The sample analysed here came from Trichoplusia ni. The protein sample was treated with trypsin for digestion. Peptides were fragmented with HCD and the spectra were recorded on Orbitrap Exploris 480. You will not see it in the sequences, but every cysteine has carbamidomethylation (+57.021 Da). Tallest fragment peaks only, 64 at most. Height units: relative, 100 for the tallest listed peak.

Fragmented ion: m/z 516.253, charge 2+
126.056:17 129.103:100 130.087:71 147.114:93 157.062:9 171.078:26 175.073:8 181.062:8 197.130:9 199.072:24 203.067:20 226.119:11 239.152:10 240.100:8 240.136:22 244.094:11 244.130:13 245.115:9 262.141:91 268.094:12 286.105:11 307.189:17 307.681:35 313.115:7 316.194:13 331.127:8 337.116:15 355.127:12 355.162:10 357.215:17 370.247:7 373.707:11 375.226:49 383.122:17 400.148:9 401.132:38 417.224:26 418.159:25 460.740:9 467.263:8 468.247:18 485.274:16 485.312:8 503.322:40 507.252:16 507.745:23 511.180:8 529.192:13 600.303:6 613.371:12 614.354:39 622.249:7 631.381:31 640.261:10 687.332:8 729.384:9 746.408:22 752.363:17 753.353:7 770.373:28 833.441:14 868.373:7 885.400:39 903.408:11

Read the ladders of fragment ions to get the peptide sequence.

With a charge of 2+, the precursor at m/z 516.253 amounts to 1030.491 Da as a neutral molecule.

Reading the y ions from the C-terminus, with water plus a proton (19.018) as the start:
y1 147.114: +128.096 = K
y2 262.141: +115.027 = D
y3 375.226: +113.085 = L/I
y4 503.322: +128.096 = K
y5 631.381: +128.059 = Q
y6 746.408: +115.027 = D
y7 833.441: +87.033 = S
The gap from the last y ion to the whole peptide (MH+) is 198.06, which corresponds to an unread stretch

From a start of one proton (1.007), the b ions read from the N-terminal end:
b? 199.072: +198.065 = an unread stretch
b? 286.105: +87.033 = S
b? 401.132: +115.027 = D
b? 529.192: +128.060 = Q
b? 770.373: +241.181 = maybe K + L/I; order not shown
b? 885.400: +115.027 = D
From the final b ion to the whole peptide (MH+ minus water): 128.09 = K

Combined: <198.065>SDQKLDK. These steps give only the mass of each gap. L = Leu or Ile.

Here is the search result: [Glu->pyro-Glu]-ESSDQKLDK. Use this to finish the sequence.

198.065 Da is [Glu->pyro-Glu]-ES, whose residues add up to 198.064.
Whole peptide: calculated 1030.493 Da, measured 1030.491.

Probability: 90%
Assignments: y1-18 129.103, y1 147.114, y2 262.141, y1-17 130.087, y3 375.226, y4 503.322, y5-17 614.354, b8 885.400, b4 401.132, y5-17^2 307.681, y5 631.381, b7 770.373, a2 171.078, y7^2 417.224, SSDQ internal 418.159, b2 199.072, parent-17^2 507.745, y6 746.408, SD internal 203.067, b4-18 383.122, y3-18 357.215, y5-18^2 307.189, b7-18 752.363, parent-18^2 507.252, DQKL internal 485.274, y7 833.441, y2-18 244.130, y5^2 316.194, b5 529.192, y5-18 613.371, b3-18 268.094, y6^2 373.707, DQ internal 244.094, b3 286.105, b6-17 640.261, y8^2 460.740, SS-18 internal 157.062, y2-17 245.115, y6-17 729.384, SDQ internal 331.127, b5-18 511.180, b2-18 181.062, y4-18 485.312, SS internal 175.073, b7-17 753.353, SDQ-18 internal 313.115, b8-17 868.373, QKL internal 370.247